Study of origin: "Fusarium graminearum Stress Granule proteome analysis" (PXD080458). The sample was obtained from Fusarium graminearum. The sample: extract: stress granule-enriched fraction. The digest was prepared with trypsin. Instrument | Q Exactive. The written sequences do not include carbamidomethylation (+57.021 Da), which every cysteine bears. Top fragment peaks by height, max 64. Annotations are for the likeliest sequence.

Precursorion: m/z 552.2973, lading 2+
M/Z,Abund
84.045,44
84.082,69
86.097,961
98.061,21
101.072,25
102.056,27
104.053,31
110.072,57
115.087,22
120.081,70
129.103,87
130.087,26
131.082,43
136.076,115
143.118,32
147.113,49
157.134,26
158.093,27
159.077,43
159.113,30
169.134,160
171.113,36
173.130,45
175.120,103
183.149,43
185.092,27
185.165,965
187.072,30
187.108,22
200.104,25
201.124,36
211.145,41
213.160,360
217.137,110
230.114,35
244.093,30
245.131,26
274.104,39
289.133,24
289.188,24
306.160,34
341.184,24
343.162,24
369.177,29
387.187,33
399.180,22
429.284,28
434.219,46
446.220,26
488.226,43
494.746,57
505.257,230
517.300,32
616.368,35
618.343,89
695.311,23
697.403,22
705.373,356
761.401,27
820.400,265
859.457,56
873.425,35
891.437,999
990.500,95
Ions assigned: 84.045 [Imm-Q-NH3] | 86.097 [Imm-L/I] | 101.072 [Imm-Q] | 104.053 [Imm-M] | 143.118 [int. VA-CO] | 158.093 [y1-NH3] | 159.077 [int. AD-CO] | 171.113 [int. VA] | 173.130 [int. SI-CO] | 175.120 [y1] | 185.165 [a2] | 187.072 [int. AD] | 200.104 [int. AQ] | 201.124 [int. SI] | 213.160 [b2] | 274.104 [int. ADS] | 289.133 [y2-NH3] | 306.160 [y2] | 387.187 [int. ADSI] | 434.219 [y3] | 446.220 [y8++] | 488.226 [y4-NH3] | 505.257 [y4] | 618.343 [y5] | 705.373 [y6] | 820.400 [y7] | 873.425 [y8-H2O] | 891.437 [y8] | 990.500 [y9]
Suggested sequence: LVADSIAQMR [99%]
Mods: none; Elemental formula: C46H82N14O15S; Theoretical neutral mass: 1102.5805 Da; Mass error: -0.4 ppm; Matched intensity: 77%; Protein: N-acetyltransferase domain-containing protein (FUG_LOCUS89334, A0A2H3HST8); Protein's organism: Gibberella zeae; Residues the ladder does not order: none